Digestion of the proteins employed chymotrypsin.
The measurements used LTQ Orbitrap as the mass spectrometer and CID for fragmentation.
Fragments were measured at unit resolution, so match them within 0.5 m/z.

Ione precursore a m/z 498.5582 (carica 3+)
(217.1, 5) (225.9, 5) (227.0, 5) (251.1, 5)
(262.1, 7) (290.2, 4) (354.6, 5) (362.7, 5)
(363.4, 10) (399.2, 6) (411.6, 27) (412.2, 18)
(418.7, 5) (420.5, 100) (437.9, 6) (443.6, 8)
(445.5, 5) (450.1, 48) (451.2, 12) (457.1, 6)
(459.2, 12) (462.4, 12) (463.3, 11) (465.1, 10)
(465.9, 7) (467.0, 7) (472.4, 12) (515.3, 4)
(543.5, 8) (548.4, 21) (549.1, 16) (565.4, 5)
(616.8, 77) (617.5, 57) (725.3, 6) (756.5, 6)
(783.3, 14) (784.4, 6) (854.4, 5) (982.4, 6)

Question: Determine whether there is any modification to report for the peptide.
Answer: Yes. To be listed: carbamidomethylation on C2 and carbamidomethylation on C7.

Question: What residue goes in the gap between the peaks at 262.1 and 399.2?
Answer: The spacing comes out at 137.1. That corresponds to histidine (H), residue mass 137.1.

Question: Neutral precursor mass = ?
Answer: 1492.653 Da, where the mass equals 3 times (m/z − 1.00728).

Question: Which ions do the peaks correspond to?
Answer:
616.8,y9 2+
450.1,y3
411.6,y9 3+
548.4,y8 2+
451.2,y3 iso1
465.1,b7 2+ or y10 3+
363.4,y5 2+
262.1,b2
982.4,y7
725.3,y5
399.2,b3
418.7,y6-H2O 2+
565.4,y4
854.4,y6
225.9,y3 2+

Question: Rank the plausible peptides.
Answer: TC[Carbamidomethyl]HIQEC[Carbamidomethyl]DKRF [firm]

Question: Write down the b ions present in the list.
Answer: b2 and b3.

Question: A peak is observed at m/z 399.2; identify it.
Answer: m/z 399.2 corresponds to b3, i.e. the first 3 residues (TCH), charge 1+.

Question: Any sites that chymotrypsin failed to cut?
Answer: The peptide contains none.